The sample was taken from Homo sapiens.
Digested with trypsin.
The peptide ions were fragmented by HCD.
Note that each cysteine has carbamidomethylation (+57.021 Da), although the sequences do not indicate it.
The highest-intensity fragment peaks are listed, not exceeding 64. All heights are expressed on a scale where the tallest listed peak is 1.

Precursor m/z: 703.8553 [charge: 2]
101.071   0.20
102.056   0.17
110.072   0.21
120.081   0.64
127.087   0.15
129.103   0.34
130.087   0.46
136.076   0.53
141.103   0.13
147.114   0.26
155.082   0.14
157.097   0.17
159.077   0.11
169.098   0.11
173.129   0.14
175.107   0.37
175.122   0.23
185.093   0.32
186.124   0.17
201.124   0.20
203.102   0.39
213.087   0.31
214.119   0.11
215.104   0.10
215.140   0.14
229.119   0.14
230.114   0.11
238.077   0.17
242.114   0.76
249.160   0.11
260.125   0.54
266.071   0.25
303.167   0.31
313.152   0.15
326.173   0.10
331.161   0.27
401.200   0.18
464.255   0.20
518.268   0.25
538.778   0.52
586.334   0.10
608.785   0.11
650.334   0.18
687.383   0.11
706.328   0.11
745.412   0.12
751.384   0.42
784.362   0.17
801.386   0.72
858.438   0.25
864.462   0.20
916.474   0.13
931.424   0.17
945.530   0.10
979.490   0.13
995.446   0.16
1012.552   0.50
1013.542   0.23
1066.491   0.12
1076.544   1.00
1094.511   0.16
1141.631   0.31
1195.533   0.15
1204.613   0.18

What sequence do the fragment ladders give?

Precursor: m/z 703.8553; charge: 2+; neutral mass: 1405.696 Da.

The y series is read from the C-terminus and starts from water plus a proton (19.018):
y1 147.114: +128.096 = K
y? 464.255: +317.141 = a stretch of undetermined residues
y? 650.334: +186.079 = W
y? 751.384: +101.050 = T
y? 864.462: +113.078 = L/I
y? 979.490: +115.028 = D
y? 1076.544: +97.054 = P
y? 1204.613: +128.069 = a gap (could be Q, or A + G, in either order)
Remainder from the last y ion to MH+: 202.09 = a gap (could be A + M, or T + T, in either order)

b series | from N-terminus | start H+ (1.007):
b2 203.102: +202.095 = a gap (could be A + M, or T + T, in either order)
b3 260.125: +57.023 = G
b4 331.161: +71.036 = A

That gives [gap 202.095]GAPDLTW[gap 317.141]K; these steps do not settle the rest. L = Leu or Ile.

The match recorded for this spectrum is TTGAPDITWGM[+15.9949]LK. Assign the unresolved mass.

TT accounts for the 202.095 gap (calc. 202.095).
GM[+15.9949]L accounts for the 317.141 gap (calc. 317.141).
Calculated mass 1405.691 Da; observed 1405.696 Da.

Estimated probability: 99%
Peak assignments:
129.103	y(1)-H2O
130.087	y(1)-NH3
147.114	y(1)
175.107	a(2)
185.093	b(2)-H2O
203.102	b(2)
230.114	int TGA
242.114	b(3)-H2O
260.125	b(3)
303.167	a(4)
313.152	b(4)-H2O
326.173	int PDI
331.161	b(4)
464.255	y(4)
538.778	y(9)++
586.334	y(5)-CH4SO
650.334	y(5)
687.383	y(6)-CH4SO
751.384	y(6)
864.462	y(7)
979.490	y(8)
1012.552	y(9)-CH4SO
1076.544	y(9)
1204.613	y(11)